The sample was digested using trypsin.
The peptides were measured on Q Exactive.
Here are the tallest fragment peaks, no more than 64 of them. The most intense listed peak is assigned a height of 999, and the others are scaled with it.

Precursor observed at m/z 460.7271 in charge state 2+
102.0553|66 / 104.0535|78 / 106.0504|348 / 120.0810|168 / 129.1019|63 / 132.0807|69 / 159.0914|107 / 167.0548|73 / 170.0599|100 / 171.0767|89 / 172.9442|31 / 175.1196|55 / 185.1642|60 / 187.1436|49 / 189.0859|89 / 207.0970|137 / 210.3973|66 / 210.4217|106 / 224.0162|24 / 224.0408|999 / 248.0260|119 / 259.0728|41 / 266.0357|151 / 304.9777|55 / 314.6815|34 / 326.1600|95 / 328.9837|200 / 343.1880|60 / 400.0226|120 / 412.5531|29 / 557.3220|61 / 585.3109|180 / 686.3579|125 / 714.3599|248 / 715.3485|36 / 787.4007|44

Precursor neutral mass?
919.440 Da [(m/z − 1.00728) × 2].

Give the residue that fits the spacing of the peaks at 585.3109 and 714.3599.
The gap comes to 129.0490. The residue that fits is glutamate (E), residue mass 129.0426.

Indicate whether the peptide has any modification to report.
No modifications to list.

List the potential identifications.
WRLEETS (0.95)

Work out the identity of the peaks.
y1 +S at 106.05; y2 +T at 207.10; b2 +WR at 343.19; b4 +LE at 585.31; b5 +E at 714.36; y2-H2O at 189.09; b2-NH3 at 326.16; a4 at 557.32; a5 at 686.36; immonium E at 102.06; immonium W at 159.09

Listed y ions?
y1 and y2.